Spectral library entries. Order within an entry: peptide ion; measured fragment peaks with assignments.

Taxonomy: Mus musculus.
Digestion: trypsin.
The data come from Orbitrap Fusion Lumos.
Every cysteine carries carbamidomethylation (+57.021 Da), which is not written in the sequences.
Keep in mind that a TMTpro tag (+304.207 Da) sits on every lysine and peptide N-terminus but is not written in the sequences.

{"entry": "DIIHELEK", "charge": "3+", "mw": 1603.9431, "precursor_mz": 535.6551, "mz": [110.071, 120.080, 136.075, 230.170, 239.113, 249.097, 267.108, 305.214, 323.224, 362.181, 380.192, 388.288, 404.282, 420.240, 451.319, 505.329, 532.340, 533.324, 562.351, 580.361, 618.413, 645.405, 646.408, 693.445, 755.472, 783.467, 804.478, 822.487, 884.514, 912.509, 959.546, 999.609, 1025.592, 1154.635, 1284.690, 1288.710, 1291.716, 1294.721, 1446.836, 1449.836], "abundance": [67, 5, 4, 10, 4, 4, 11, 12, 5, 4, 4, 6, 4, 46, 33, 12, 3, 69, 6, 24, 14, 3, 100, 28, 8, 32, 4, 17, 4, 22, 14, 3, 3, 3, 3, 5, 3, 5, 11, 7], "annotation": ["H immonium", "", "", "", "internal HE-CO", "internal HE-H2O", "internal HE", "whole tag", "", "internal IHE-H2O", "internal IHE", "", "", "b_1", "y_1", "a_2", "", "b_2", "y_2-H2O", "y_2", "a_3", "", "b_3", "y_3", "a_4", "b_4", "y_4-H2O", "y_4", "a_5", "b_5", "y_5", "", "b_6", "b_7", "", "", "", "", "", ""]}
Match confidence: very strong

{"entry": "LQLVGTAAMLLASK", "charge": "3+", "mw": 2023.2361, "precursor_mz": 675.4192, "mz": [120.080, 136.075, 212.102, 230.169, 240.133, 305.214, 323.224, 388.287, 418.298, 433.272, 436.779, 444.795, 451.319, 484.804, 489.335, 538.351, 546.356, 562.315, 562.351, 591.378, 609.388, 647.403, 652.398, 659.440, 664.364, 722.472, 751.467, 758.508, 777.446, 815.529, 822.503, 835.556, 898.566, 916.577, 941.609, 969.603, 987.614, 1040.640, 1058.651, 1189.690], "abundance": [7, 5, 4, 9, 4, 10, 3, 5, 9, 8, 4, 3, 39, 4, 5, 44, 21, 4, 3, 3, 40, 5, 8, 48, 7, 22, 3, 58, 6, 27, 3, 6, 57, 28, 4, 100, 27, 9, 52, 10], "annotation": ["", "", "", "", "", "whole tag", "", "", "b_1", "", "", "", "y_1", "", "", "y_2", "b_2", "", "", "y_3-H2O", "y_3", "", "", "b_3", "", "y_4", "", "b_4", "", "b_5", "", "y_5", "b_6-H2O", "b_6", "", "b_7-H2O", "b_7", "b_8-H2O", "b_8", "b_9"]}
Match confidence: very strong